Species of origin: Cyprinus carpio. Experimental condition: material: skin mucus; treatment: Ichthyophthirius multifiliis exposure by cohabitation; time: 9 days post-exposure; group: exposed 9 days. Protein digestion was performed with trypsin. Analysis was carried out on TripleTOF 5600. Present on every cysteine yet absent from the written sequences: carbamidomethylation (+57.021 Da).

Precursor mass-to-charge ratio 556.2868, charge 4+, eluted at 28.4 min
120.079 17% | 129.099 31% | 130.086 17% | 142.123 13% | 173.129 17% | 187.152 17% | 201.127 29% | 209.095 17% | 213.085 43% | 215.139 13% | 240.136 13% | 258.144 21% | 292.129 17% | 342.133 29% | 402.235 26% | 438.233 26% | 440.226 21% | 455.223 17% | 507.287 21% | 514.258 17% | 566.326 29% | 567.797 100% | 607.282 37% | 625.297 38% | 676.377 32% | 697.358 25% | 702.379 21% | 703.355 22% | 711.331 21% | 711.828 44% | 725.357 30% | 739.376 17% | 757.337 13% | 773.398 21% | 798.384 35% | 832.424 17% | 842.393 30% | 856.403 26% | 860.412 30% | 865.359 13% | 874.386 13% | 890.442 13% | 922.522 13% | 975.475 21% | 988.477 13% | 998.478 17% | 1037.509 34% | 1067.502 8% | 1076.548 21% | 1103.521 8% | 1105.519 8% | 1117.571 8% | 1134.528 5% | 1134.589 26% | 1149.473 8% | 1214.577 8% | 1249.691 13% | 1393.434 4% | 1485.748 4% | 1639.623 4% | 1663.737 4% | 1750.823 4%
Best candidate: LTEKETASLDPDEVQKYQK (confidence 0.99)
Monoisotopic mass: 2221.1114 Da
Mass error: +3.0 ppm
Bond coverage: 9 of 18
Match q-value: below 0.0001
Neutral mass: 2221.118 Da
Residues whose order the peaks leave open: L1-T2, E3-K4, E5-T6, S8-L9, D12-Q15, Y17-K19
Explained peaks: y1-NH3 at 130.086, b2 at 215.139, y2-NH3 at 258.144, y3 at 438.233, y4 at 566.326, y9²⁺ at 567.797, y10²⁺ at 625.297, b6 at 702.379, y12²⁺ at 725.357, b7 at 773.398, y8 at 1037.509, y9-NH3 at 1117.571, y9 at 1134.589, y15 at 1750.823